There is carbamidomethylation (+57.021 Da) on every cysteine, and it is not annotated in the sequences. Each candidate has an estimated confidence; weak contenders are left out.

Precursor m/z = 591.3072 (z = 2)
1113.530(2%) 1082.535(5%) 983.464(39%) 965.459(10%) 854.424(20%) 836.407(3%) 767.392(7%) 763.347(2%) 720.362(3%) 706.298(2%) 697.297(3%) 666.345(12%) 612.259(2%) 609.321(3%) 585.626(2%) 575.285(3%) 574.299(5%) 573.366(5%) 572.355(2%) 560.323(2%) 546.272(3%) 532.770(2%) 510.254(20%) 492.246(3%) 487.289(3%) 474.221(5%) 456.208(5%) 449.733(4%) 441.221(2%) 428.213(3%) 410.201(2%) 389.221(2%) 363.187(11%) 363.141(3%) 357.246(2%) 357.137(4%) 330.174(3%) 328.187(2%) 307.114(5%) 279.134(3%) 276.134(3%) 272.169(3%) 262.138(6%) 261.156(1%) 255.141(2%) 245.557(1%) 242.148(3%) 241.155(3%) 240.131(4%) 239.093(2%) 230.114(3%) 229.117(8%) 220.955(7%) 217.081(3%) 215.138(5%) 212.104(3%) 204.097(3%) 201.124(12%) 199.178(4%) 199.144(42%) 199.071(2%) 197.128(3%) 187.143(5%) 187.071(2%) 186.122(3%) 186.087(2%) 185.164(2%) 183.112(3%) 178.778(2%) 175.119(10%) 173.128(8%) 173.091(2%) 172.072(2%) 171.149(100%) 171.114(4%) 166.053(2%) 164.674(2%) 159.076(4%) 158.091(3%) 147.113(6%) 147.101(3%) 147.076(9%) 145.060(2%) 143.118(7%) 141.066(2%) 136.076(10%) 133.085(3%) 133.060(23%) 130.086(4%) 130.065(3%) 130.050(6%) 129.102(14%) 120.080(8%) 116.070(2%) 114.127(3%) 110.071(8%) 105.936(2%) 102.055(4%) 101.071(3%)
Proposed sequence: VVESTGVFTDK, 99%
Modifications: none
Calculated monoisotopic mass: 1180.5976 Da
Error: +1.9 ppm
Backbone bonds with an ion: 10 of 10
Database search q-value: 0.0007
Neutral mass: 1180.600 Da
Ions assigned: 102.055 -> immonium E; 120.080 -> immonium F; 129.102 -> y(1)-H2O; 130.086 -> y(1)-NH3; 141.066 -> internal TG-H2O; 147.113 -> y(1); 159.076 -> internal TG; 171.149 -> a(2); 199.071 -> internal ES-H2O; 199.144 -> b(2); 201.124 -> internal VE-CO; 217.081 -> internal ES; 229.117 -> internal VE; 262.138 -> y(2); 328.187 -> b(3); 363.187 -> y(3); 492.246 -> y(4)-H2O; 510.254 -> y(4); 532.770 -> y(10)-H2O^2; 609.321 -> y(5); 666.345 -> y(6); 767.392 -> y(7); 836.407 -> y(8)-H2O; 854.424 -> y(8); 965.459 -> y(9)-H2O; 983.464 -> y(9); 1082.535 -> y(10)

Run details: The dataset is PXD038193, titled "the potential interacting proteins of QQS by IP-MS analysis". Species sampled: Arabidopsis thaliana. Conditions of this sample: material: anthers; time: flower stage 12-15; genotype: wild type; extract: anti-GFP immunoprecipitation. Proteins were digested with trypsin. The fragmentation method was HCD, and the measurements were made on LTQ.